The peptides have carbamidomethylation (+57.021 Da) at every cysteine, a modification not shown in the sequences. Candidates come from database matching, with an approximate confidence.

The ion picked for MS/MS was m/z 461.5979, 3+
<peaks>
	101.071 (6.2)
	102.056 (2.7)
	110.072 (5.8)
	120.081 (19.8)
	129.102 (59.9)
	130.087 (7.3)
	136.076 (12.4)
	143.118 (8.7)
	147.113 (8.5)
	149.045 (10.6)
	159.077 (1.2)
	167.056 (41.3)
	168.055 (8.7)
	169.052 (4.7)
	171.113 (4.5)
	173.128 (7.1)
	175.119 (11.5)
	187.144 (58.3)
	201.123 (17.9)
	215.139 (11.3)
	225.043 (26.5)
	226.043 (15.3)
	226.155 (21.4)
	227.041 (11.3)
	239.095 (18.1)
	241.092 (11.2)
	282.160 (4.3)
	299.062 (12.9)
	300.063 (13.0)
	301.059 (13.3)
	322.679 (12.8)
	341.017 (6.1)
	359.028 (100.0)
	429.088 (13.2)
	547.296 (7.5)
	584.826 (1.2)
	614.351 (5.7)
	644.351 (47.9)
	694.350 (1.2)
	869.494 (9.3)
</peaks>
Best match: TLLGEPKPPQFR
Confidence in the match: fairly high, 90%
Molecular formula: C64H103N17O17
Precursor error: +0.1 ppm
Bonds covered: 5 of 11
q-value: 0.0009
Assignments:
  175.12 y(1)+
  547.30 y(4)+
  644.35 y(5)+
  322.68 y(5)++
  869.49 y(7)+
  584.83 y(10)++
  215.14 b(2)+
  187.14 a(2)+
  101.07 Q immonium
  102.06 E immonium
  120.08 F immonium

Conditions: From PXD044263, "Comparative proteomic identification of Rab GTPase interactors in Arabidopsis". The sample was sourced from Arabidopsis thaliana. Conditions of this sample: strain: Col-0; material: roots; treatment: naphthyl acetic acid; dose: 5 µM; time: 3 days after treatment (17 days growth); medium: 0.3x Murashige and Skoog, 1% sucrose, liquid; extract: anti-GFP co-immunoprecipitation of crosslinked microsomes. Proteins were proteolysed with trypsin. Note that the instrument was Q Exactive.